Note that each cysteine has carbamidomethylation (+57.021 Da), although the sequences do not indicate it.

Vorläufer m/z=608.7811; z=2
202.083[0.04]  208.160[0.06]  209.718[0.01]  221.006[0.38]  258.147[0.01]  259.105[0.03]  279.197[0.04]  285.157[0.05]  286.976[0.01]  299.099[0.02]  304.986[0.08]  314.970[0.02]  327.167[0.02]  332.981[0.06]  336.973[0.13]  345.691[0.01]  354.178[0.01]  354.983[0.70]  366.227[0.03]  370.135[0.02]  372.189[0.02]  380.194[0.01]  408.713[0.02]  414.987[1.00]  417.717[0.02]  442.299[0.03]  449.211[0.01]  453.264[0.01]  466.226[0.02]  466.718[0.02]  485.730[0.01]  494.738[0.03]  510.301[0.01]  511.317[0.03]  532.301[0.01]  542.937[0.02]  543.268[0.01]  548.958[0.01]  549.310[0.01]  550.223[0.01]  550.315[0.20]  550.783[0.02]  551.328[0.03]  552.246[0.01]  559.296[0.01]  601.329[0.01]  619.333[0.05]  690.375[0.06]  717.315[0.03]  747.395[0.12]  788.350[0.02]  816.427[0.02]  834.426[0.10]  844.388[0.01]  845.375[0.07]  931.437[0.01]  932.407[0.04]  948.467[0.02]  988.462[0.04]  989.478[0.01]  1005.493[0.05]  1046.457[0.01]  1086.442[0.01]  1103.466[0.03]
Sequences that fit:
#1 LGNSGAS(ph)PSSAGK(+4), probability 0.99
PTMs: phosphorylation on S7 and a SILAC label on K13 | Formula: C45H74[2H]4N15O22P | Precursor error: +3.4 ppm | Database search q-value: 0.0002 | From protein: MAX gene-associated protein (MGA, Q8IWI9) | Protein positions: 3053-3065 | Precursor neutral mass: 1215.548 Da | Residues whose order the peaks leave open: G12-K13
Fragment assignments: y2 208.160 | internal-GNS 259.105 | y3 279.197 | b3 285.157 | y8-H3PO4^2 345.691 | b4-H2O 354.178 | y4 366.227 | b4 372.189 | y10-H3PO4^2 417.717 | y5 453.264 | y6-H2O 532.301 | y6 550.315 | y12^2 552.246 | y7-H3PO4 619.333 | y8-H3PO4 690.375 | y7 717.315 | y9-H3PO4 747.395 | y8 788.350 | y10-H3PO4 834.426 | y9 845.375 | y10 932.407 | y11-H3PO4 948.467 | y12-H3PO4 1005.493 | y11 1046.457 | y12-NH3 1086.442 | y12 1103.466

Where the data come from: This one is from Homo sapiens. SDS/TCEP lysis, SP3 digestion with Lys-C/trypsin, TiO2 then Fe-NTA phosphopeptide enrichment, high-pH C18 fractionation into 12 concatenated fractions; SILAC (light/medium/heavy) analysed on Q Exactive HF-X. Recorded for this sample: strain: Jurkat (CD22BBz CAR clone) co-incubated with NALM6; material: cells; time: 15 min co-incubation; extract: phosphopeptides (TiO2 and Fe-NTA enrichment); fraction: high pH fraction 11. The peptides come from proteins digested with trypsin. Precursors were fragmented using HCD; instrument: Q Exactive HF-X.